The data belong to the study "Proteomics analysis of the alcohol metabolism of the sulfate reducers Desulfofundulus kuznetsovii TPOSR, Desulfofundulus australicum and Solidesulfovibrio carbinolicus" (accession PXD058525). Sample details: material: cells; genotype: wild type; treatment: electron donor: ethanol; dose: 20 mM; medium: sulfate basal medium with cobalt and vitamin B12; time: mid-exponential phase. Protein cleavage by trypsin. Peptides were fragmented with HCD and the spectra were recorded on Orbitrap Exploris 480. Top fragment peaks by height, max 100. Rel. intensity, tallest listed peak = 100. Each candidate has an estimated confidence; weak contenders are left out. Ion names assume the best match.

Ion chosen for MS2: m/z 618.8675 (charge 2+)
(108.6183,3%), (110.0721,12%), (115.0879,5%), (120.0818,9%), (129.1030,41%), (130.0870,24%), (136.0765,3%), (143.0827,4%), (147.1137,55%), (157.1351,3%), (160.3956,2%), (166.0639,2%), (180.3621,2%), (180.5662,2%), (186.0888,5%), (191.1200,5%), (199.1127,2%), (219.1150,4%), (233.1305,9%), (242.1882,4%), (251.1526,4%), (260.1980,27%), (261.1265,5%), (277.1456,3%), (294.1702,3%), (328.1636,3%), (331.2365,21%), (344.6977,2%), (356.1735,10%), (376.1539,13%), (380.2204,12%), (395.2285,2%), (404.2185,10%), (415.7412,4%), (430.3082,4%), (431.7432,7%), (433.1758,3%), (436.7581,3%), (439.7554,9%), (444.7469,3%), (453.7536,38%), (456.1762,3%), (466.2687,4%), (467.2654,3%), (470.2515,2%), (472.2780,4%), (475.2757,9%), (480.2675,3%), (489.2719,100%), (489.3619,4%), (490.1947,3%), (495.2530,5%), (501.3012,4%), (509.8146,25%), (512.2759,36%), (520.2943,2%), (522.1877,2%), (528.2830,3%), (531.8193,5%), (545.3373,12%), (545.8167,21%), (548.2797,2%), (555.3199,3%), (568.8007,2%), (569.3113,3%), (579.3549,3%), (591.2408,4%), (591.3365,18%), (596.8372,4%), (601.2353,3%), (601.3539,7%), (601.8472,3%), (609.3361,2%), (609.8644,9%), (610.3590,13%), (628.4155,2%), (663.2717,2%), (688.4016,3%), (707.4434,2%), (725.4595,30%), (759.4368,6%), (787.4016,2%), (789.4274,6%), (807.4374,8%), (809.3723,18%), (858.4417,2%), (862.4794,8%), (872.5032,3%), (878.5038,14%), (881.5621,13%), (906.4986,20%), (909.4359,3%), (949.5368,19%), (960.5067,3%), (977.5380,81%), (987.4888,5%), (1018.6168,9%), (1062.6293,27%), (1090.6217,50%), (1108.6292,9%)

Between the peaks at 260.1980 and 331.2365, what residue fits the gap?
The spacing of 71.0385 matches alanine (A), whose residue mass is 71.0371.

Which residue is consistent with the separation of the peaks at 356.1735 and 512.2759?
The gap equals 156.1024 and corresponds to arginine (R), which has a residue mass of 156.1011.

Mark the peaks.
147.11 [y1], 260.20 [y2], 331.24 [y3], 430.31 [y4], 725.46 [y7], 881.56 [y8], 1018.62 [y9], 509.81 [y9 2+], 545.34 [y10 2+], 219.12 [b2], 356.17 [b3], 512.28 [b4], 807.44 [b7], 404.22 [b7 2+], 906.50 [b8], 453.75 [b8 2+], 977.54 [b9], 489.27 [b9 2+], 1090.62 [b10], 545.82 [b10 2+], 129.10 [y1-H2O], 130.09 [y1-NH3], 242.19 [y2-H2O], 707.44 [y7-H2O], 501.30 [y9-NH3 2+], 495.25 [b4-NH3], 789.43 [b7-H2O], 444.75 [b8-H2O 2+], 960.51 [b9-NH3], 480.27 [b9-H2O 2+], 191.12 [a2], 878.50 [a8], 949.54 [a9], 1062.63 [a10], 609.86 [precursor-H2O 2+], 610.36 [precursor-NH3 2+], 294.17 [int HR], 395.23 [int PPTV], 466.27 [int PPTVA], 579.35 [int PPTVAL], 110.07 [immonium H], 120.08 [immonium F]

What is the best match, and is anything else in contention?
FAHRPPTVALK
Certainty: very strong, 99%
Alternative assignments: n/a